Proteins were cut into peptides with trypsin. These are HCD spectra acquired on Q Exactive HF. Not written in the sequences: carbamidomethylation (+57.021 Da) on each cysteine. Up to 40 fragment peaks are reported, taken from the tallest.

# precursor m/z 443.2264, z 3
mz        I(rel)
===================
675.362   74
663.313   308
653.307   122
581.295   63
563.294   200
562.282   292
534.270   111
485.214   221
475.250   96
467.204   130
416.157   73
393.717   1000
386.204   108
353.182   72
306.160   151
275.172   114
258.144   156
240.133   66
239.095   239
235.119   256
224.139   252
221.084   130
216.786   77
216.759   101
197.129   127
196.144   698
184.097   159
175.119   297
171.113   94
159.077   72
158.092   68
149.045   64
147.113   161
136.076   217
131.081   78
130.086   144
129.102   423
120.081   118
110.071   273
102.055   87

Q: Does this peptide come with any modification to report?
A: No, nothing to report.

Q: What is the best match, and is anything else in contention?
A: PHSYPALSAEQK, probability 99%

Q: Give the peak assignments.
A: 102.055 (imm E) | 110.071 (imm H) | 129.102 (y1-H2O) | 130.086 (y1-NH3) | 136.076 (imm Y) | 147.113 (y1) | 235.119 (b2) | 258.144 (y2-NH3) | 275.172 (y2) | 386.204 (y3-H2O) | 467.204 (b4-H2O) | 475.250 (y4) | 485.214 (b4) | 562.282 (y5) | 653.307 (b6) | 675.362 (y6)

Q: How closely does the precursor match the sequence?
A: theoretical_mz=443.2262; error=+0.4 ppm.

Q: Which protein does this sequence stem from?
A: Fructose-bisphosphate aldolase C (Aldoc, P05063), residues 2 to 13.